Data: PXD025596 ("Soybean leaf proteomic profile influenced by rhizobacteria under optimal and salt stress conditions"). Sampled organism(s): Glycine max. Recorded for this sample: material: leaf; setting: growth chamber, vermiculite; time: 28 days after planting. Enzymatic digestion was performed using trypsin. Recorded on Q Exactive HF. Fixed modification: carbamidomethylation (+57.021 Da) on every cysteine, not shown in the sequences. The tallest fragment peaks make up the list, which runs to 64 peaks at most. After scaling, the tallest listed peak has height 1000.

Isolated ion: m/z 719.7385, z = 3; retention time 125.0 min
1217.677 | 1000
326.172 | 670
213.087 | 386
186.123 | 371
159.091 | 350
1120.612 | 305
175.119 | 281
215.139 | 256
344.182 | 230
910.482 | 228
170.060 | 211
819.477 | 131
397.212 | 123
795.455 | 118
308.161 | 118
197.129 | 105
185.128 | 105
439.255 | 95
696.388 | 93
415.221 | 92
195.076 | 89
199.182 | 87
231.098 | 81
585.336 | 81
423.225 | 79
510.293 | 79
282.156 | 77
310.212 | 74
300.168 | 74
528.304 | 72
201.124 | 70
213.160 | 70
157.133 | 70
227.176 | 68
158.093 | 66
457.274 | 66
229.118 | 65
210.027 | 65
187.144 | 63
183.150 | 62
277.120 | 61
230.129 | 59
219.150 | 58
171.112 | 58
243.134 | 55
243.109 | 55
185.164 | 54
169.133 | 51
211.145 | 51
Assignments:
mz,ion
175.119,y(1)
696.388,y(5)
795.455,y(6)
910.482,y(7)
1120.612,y(9)
1217.677,y(10)
231.098,b(2)
344.182,b(3)
457.274,b(4)
528.304,b(5)
158.093,y(1)-NH3
213.087,b(2)-H2O
326.172,b(3)-H2O
439.255,b(4)-H2O
510.293,b(5)-H2O
157.133,LA-CO internal
171.112,LG internal
183.150,PL-CO internal
185.128,LA internal
186.123,GK internal
187.144,TI-CO internal
197.129,TI-H2O internal
199.182,IL-CO internal
201.124,LD-CO internal
211.145,PL internal
215.139,TI internal
227.176,IL internal
229.118,LD internal
300.168,GGGK internal
423.225,PPLD internal
Proposed sequence: ETILALGGGKPPLDVFVQFR
Confidence: 99%
Modified residues: none
Elemental formula: C101H161N25O27
Intensity explained: 74%